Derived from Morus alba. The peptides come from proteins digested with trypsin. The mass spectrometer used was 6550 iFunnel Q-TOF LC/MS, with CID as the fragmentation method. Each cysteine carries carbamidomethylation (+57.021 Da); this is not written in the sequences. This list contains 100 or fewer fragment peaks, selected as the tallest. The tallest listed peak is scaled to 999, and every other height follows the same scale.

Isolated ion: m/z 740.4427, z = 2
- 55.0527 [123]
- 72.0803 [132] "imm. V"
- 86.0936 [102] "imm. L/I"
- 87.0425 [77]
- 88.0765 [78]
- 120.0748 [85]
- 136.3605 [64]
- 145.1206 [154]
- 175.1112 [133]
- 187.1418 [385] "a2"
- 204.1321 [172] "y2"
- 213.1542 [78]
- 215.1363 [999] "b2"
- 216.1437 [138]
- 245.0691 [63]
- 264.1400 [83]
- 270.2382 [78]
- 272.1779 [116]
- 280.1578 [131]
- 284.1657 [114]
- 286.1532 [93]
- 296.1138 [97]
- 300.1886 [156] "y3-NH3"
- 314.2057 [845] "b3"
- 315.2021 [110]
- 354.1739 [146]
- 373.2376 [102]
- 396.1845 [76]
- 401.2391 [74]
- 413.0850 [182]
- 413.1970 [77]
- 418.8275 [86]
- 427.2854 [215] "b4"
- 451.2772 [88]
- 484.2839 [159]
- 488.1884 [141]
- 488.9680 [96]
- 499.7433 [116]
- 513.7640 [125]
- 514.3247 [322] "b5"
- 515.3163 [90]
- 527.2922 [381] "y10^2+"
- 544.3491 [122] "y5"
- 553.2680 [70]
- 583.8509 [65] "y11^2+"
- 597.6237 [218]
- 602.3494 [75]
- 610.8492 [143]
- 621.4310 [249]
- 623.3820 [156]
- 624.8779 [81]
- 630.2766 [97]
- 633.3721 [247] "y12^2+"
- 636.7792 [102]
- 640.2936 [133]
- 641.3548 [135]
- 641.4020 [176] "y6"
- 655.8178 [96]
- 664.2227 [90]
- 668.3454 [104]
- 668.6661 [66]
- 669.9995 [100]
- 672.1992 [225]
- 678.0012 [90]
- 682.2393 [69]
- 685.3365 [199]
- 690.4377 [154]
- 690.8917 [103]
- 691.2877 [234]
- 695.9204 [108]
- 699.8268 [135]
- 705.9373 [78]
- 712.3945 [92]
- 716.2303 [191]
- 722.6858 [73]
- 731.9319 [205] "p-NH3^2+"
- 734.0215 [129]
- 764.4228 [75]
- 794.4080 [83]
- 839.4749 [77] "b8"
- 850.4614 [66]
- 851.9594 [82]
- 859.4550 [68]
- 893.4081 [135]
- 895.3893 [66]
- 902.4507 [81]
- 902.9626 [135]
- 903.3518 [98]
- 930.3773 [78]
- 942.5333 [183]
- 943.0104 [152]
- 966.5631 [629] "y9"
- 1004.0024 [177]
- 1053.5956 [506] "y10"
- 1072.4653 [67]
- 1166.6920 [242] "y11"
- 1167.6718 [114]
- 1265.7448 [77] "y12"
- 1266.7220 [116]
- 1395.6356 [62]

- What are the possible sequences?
  TIVLSPEVPNLIGK (prob. 0.99)

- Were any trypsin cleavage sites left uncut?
  Zero missed sites.